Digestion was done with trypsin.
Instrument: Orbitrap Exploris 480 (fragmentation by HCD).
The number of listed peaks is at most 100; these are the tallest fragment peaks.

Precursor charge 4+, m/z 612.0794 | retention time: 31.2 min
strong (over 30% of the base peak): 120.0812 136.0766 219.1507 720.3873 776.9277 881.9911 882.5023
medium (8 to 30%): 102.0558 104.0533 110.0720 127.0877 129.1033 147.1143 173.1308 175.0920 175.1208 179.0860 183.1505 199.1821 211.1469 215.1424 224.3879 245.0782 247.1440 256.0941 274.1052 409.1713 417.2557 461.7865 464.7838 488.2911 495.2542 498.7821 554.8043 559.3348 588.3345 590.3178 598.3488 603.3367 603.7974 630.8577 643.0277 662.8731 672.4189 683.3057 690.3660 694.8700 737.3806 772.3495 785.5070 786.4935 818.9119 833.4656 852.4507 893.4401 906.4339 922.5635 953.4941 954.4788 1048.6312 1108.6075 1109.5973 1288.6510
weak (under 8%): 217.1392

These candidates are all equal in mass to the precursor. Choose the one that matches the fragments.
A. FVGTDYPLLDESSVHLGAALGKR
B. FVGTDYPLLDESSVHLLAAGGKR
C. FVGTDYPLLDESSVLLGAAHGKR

Answer: B, FVGTDYPLLDESSVHLLAAGGKR.

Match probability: 99%
Peak identities: [(175.1208, "y1"), (417.2557, "y4"), (488.2911, "y5"), (559.3348, "y6"), (672.4189, "y7"), (785.5070, "y8"), (922.5635, "y9"), (461.7865, "y9 2+"), (598.3488, "y12 2+"), (662.8731, "y13 2+"), (720.3873, "y14 2+"), (776.9277, "y15 2+"), (833.4656, "y16 2+"), (881.9911, "y17 2+"), (588.3345, "y17 3+"), (247.1440, "b2"), (683.3057, "b6"), (893.4401, "b8"), (219.1507, "a2"), (183.1505, "int(PL-CO)"), (211.1469, "int(PL)"), (245.0782, "int(DE)"), (256.0941, "int(GTD-H2O)"), (274.1052, "int(GTD)"), (102.0558, "imm(E)"), (110.0720, "imm(H)"), (120.0812, "imm(F)"), (136.0766, "imm(Y)")]